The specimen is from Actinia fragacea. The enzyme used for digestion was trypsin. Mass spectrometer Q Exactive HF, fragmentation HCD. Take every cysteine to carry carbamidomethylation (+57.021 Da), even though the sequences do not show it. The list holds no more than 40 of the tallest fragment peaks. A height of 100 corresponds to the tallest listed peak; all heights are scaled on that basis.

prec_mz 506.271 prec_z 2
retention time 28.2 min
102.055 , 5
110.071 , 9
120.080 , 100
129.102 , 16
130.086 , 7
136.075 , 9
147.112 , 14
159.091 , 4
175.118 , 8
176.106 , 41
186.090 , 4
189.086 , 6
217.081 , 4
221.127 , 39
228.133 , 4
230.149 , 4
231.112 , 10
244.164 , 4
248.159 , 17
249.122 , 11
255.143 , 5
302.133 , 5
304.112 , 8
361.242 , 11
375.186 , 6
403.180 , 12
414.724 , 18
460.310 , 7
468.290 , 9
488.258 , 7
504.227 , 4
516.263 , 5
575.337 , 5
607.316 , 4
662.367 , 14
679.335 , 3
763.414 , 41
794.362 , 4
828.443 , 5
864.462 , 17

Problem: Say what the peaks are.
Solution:
- y1 +K, 147.112
- y2 +T, 248.159
- y3 +I, 361.242
- y4 +V, 460.310
- y5 +D, 575.337
- y6 +S, 662.367
- y7 +T, 763.414
- y8 +T, 864.462
- b2 +FT, 249.122
- y1-H2O, 129.102
- y1-NH3, 130.086
- y2-H2O, 230.149
- b2-H2O, 231.112
- a2, 221.127
- int(TS), 189.086
- int(SDV), 302.133
- int(TSD), 304.112
- int(TSDV), 403.180
- immonium F, 120.080

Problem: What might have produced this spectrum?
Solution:
#1 FTTSDVITK, 99%

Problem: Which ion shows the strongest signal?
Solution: Peak m/z 120.080 -> immonium F: the immonium ion of phenylalanine.